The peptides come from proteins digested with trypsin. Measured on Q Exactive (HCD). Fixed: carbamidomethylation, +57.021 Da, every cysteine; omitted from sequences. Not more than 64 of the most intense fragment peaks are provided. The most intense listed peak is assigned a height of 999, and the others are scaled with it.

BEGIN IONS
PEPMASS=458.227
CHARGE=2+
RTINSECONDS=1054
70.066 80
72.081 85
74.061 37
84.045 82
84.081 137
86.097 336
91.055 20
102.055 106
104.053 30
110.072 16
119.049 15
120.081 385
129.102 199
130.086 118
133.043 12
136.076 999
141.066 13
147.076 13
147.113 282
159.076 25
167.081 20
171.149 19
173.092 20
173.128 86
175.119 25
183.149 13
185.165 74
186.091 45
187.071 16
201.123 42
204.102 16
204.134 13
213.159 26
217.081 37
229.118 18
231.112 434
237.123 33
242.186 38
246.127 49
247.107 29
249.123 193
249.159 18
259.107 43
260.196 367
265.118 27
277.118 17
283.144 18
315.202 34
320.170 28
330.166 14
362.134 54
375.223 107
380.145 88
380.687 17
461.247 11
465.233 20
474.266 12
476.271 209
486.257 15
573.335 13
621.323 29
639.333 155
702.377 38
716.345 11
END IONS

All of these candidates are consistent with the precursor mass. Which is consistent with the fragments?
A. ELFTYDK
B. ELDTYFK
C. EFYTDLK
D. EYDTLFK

Choice C, EFYTDLK.

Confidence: confident, 99%
Interpreted peaks: {"147.113": "y1 +K", "260.196": "y2 +L", "375.223": "y3 +D", "476.271": "y4 +T", "639.333": "y5 +Y", "320.170": "y5++", "277.118": "b2 +EF", "129.102": "y1-H2O", "130.086": "y1-NH3", "242.186": "y2-H2O", "621.323": "y5-H2O", "259.107": "b2-H2O", "102.055": "a1", "249.123": "a2", "201.123": "internal-DL-CO", "217.081": "internal-TD", "229.118": "internal-DL", "237.123": "internal-YT-CO", "247.107": "internal-YT-H2O", "265.118": "internal-YT", "330.166": "internal-TDL", "362.134": "internal-YTD-H2O", "380.145": "internal-YTD", "74.061": "imm T", "84.045": "imm E-H2O", "84.081": "imm K-NH3", "86.097": "imm L/I", "120.081": "imm F", "136.076": "imm Y"}